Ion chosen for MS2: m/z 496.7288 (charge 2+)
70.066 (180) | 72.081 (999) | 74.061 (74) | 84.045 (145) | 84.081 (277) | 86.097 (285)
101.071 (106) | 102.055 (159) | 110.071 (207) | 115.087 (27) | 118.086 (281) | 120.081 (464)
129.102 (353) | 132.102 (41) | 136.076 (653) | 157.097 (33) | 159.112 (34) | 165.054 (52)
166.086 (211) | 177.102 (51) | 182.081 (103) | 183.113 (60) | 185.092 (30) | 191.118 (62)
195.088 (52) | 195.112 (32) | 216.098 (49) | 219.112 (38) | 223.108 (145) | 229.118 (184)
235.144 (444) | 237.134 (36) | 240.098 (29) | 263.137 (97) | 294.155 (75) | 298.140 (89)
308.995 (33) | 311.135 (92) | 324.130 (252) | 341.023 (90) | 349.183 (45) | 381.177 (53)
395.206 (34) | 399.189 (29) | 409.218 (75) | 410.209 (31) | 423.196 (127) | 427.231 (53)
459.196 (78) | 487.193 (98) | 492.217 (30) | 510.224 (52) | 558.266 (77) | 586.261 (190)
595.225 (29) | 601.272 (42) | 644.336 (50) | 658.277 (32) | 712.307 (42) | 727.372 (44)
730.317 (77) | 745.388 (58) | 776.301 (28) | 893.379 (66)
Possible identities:
1. VYEGMASHV	50%
2. VYEGHVSCV	10%
3. VYEHNTMV	10%
Different peptides fit this precursor.
Measured neutral mass: 991.443 Da
Peak assignments (first sequence):
70.066 (180) <n/a> | 72.081 (999) <immonium V> | 74.061 (74) <n/a> | 84.045 (145) <immonium E-H2O> | 84.081 (277) <n/a> | 86.097 (285) <n/a>
101.071 (106) <n/a> | 102.055 (159) <immonium E> | 110.071 (207) <immonium H> | 115.087 (27) <n/a> | 118.086 (281) <y1> | 120.081 (464) <n/a>
129.102 (353) <n/a> | 132.102 (41) <n/a> | 136.076 (653) <immonium Y> | 157.097 (33) <n/a> | 159.112 (34) <n/a> | 165.054 (52) <n/a>
166.086 (211) <n/a> | 177.102 (51) <n/a> | 182.081 (103) <n/a> | 183.113 (60) <n/a> | 185.092 (30) <n/a> | 191.118 (62) <n/a>
195.088 (52) <n/a> | 195.112 (32) <n/a> | 216.098 (49) <n/a> | 219.112 (38) <n/a> | 223.108 (145) <n/a> | 229.118 (184) <n/a>
235.144 (444) <a2> | 237.134 (36) <y2-H2O> | 240.098 (29) <n/a> | 263.137 (97) <b2> | 294.155 (75) <n/a> | 298.140 (89) <n/a>
308.995 (33) <n/a> | 311.135 (92) <n/a> | 324.130 (252) <n/a> | 341.023 (90) <n/a> | 349.183 (45) <n/a> | 381.177 (53) <n/a>
395.206 (34) <y4-H2O> | 399.189 (29) <n/a> | 409.218 (75) <n/a> | 410.209 (31) <n/a> | 423.196 (127) <n/a> | 427.231 (53) <n/a>
459.196 (78) <n/a> | 487.193 (98) <n/a> | 492.217 (30) <n/a> | 510.224 (52) <n/a> | 558.266 (77) <n/a> | 586.261 (190) <n/a>
595.225 (29) <n/a> | 601.272 (42) <y6> | 644.336 (50) <n/a> | 658.277 (32) <n/a> | 712.307 (42) <y7-H2O> | 727.372 (44) <n/a>
730.317 (77) <y7> | 745.388 (58) <n/a> | 776.301 (28) <n/a> | 893.379 (66) <y8>

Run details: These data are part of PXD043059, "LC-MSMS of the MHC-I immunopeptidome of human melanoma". Source species: Homo sapiens. Enzyme: none (no digestion step). Instrument used: orbitrap.